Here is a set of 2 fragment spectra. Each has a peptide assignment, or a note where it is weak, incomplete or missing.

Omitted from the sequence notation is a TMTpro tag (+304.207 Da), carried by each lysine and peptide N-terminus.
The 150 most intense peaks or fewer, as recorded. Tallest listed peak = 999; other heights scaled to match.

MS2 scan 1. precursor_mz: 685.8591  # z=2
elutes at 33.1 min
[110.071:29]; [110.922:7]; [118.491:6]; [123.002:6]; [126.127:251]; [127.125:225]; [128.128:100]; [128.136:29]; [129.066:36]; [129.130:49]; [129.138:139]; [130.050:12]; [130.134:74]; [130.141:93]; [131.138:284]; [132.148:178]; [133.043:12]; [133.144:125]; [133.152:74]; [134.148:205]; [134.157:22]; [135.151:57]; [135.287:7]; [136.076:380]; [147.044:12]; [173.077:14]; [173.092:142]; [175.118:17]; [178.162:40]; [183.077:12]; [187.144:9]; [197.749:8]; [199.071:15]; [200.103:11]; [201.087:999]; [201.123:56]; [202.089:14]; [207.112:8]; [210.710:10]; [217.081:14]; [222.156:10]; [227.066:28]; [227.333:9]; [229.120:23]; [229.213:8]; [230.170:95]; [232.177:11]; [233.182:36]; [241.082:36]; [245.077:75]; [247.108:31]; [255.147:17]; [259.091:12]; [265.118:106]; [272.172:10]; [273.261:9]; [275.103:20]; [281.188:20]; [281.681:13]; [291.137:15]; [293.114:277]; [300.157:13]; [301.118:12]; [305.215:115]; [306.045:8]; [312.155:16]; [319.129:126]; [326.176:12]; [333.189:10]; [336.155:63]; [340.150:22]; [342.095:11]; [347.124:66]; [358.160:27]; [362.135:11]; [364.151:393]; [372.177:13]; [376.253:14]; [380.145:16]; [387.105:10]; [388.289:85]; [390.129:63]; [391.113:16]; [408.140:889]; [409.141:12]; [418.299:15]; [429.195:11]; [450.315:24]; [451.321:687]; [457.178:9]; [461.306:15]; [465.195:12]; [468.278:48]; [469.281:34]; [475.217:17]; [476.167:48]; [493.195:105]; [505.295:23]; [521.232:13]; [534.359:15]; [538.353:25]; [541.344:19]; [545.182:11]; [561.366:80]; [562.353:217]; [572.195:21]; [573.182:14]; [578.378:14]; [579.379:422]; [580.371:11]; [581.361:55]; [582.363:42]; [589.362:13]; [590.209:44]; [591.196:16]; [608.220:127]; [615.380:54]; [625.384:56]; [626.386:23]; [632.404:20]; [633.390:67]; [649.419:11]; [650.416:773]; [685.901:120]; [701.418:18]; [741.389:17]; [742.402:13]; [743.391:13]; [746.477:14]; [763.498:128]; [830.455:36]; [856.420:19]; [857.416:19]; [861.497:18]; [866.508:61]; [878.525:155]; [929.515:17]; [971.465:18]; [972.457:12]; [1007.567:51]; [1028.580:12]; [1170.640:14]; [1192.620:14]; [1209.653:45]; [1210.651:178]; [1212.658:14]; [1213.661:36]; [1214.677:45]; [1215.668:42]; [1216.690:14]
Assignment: unknown

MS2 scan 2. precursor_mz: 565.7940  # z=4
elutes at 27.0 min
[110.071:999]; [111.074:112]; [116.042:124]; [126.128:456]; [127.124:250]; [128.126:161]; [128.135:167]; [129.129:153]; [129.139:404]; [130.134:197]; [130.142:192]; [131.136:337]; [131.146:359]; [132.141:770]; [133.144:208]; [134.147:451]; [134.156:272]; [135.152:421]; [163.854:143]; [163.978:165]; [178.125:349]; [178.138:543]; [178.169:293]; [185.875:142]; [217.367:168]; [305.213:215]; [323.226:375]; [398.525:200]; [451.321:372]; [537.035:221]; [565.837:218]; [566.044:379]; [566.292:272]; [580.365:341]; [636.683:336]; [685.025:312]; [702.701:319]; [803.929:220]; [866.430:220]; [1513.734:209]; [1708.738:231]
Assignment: unidentified

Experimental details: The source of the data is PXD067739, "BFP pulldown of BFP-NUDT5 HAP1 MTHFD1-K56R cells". The analysed material came from Homo sapiens. BFP immunoprecipitation, FASP digestion, TMT labelling, pooling, high-pH fractionation into six fractions; nanoLC C18 30 min gradient on Orbitrap Fusion Lumos, DDA with HCD MS2 and a targeted inclusion list. Experimental condition: strain: HAP1; material: cells; genotype: MTHFD1 K56R; extract: BFP pulldown. Protein cleavage by trypsin. Setup: Orbitrap Fusion Lumos, HCD.